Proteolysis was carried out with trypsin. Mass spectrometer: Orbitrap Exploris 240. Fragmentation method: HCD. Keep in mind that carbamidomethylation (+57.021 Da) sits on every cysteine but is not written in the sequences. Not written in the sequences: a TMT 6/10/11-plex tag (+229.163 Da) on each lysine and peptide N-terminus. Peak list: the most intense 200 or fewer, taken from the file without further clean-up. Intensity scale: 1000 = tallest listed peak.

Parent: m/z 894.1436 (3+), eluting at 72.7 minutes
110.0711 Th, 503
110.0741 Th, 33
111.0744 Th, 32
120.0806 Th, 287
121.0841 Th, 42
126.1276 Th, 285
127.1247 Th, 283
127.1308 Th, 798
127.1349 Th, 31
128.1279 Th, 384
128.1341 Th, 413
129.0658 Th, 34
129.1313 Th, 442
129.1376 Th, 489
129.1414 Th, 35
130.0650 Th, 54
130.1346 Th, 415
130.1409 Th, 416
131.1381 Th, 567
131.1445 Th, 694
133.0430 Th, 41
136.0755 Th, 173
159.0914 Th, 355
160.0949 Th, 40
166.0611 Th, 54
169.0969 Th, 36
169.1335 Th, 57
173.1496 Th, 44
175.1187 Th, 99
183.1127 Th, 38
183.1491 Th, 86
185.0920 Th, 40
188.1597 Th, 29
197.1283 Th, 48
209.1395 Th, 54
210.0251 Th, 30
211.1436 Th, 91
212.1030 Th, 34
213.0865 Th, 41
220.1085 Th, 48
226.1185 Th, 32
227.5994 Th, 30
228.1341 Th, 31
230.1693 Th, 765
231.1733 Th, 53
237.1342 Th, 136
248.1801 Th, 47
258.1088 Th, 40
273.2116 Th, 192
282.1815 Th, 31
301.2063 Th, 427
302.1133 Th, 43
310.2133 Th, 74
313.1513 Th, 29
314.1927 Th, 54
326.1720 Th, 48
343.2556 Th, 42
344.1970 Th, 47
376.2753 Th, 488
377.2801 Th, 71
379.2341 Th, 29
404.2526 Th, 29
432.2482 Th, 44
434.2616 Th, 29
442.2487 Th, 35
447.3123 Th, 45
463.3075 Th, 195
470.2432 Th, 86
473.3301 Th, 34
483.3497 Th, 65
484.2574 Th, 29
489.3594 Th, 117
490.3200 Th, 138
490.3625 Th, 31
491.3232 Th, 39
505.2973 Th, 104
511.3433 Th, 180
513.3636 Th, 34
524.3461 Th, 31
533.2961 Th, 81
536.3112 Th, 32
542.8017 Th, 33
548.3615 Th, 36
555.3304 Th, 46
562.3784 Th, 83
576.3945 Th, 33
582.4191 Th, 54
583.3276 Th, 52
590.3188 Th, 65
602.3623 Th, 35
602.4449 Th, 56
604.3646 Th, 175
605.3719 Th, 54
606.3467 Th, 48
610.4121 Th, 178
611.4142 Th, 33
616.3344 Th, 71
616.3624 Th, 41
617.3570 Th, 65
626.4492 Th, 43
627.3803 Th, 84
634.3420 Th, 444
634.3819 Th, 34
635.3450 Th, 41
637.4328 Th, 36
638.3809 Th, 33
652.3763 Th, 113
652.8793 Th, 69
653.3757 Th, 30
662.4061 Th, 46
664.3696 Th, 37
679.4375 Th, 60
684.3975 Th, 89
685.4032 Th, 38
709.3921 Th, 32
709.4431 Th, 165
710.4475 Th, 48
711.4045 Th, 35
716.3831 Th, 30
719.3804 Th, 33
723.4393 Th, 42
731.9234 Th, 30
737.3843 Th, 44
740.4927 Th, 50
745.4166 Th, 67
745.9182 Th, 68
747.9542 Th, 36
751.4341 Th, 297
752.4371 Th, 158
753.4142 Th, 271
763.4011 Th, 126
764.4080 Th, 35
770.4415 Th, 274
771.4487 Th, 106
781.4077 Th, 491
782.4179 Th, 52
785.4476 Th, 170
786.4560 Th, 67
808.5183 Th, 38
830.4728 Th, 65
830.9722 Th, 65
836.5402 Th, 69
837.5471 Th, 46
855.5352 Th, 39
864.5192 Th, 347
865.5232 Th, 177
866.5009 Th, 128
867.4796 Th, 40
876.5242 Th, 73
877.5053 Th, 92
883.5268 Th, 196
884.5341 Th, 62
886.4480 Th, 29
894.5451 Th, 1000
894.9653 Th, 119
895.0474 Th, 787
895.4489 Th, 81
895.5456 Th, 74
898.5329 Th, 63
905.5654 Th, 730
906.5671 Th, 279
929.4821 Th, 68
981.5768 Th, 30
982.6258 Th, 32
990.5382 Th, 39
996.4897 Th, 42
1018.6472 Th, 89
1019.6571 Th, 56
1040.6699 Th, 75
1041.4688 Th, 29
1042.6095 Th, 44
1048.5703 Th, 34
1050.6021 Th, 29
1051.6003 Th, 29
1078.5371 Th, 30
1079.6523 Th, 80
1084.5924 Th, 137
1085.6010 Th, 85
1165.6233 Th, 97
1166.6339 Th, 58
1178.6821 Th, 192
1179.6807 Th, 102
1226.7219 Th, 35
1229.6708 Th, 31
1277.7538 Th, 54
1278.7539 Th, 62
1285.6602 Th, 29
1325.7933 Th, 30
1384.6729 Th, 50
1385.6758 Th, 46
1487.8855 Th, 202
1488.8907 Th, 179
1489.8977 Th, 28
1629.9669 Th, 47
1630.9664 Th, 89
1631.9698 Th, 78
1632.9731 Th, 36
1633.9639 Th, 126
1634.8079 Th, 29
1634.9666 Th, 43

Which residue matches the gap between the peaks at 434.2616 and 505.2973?
The observed gap, 71.0357, agrees with the residue mass of alanine (A), 71.0371.

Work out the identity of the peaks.
376.2753: y1 +K
490.3200: y2 +N
627.3803: y3 +H
314.1927: y3++
684.3975: y4 +G
785.4476: y5 +T
898.5329: y6 +I
1084.5924: y8 +GE
542.8017: y8++
434.2616: b2 +FG
505.2973: b3 +A
604.3646: b4 +V
751.4341: b5 +F
864.5192: b6 +L
1050.6021: b7 +W
1165.6233: b8 +D
583.3276: y9-H2O++
723.4393: a5
228.1341: internal GAV
110.0711: imm. H
120.0806: imm. F
159.0914: imm. W
230.1693: whole tag
126.1276: tag reporter
127.1247: tag reporter
127.1308: tag reporter
127.1349: tag reporter
128.1279: tag reporter
128.1341: tag reporter
129.1313: tag reporter
129.1376: tag reporter
129.1414: tag reporter
130.1346: tag reporter
130.1409: tag reporter
131.1381: tag reporter
131.1445: tag reporter
111.0744: imm. H isotope
121.0841: imm. F isotope
160.0949: imm. W isotope
231.1733: whole tag isotope
377.2801: y1 isotope
491.3232: y2 isotope
605.3719: b4 isotope
685.4032: y4 isotope
752.4371: b5 isotope
786.4560: y5 isotope
865.5232: b6 isotope
1051.6003: b7 isotope
1085.6010: y8 isotope
1166.6339: b8 isotope

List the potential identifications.
- FGAVFLWDTGSSVGEITGHNK | very high